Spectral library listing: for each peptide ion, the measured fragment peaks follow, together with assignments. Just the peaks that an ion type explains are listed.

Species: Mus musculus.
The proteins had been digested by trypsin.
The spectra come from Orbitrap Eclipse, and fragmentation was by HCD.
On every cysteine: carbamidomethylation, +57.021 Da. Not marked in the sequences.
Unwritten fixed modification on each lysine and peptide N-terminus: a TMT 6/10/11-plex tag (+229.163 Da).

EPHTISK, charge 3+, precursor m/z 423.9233
110.071	86	imm H
207.124	17	internal PH-CO
230.170	100	tag ion
235.119	25	internal PH
297.166	13	b3++
331.218	28	a1+
338.684	8	b4-H2O++
347.690	5	b4++
359.213	74	b1+
376.276	35	y1+
398.747	3	y5-H2O++
456.265	49	b2+
463.307	60	y2+
565.329	7	a3+
576.391	16	y3+
593.324	8	b3+
659.428	4	y4-H2O+
677.439	9	y4+
How sure: very high, 99%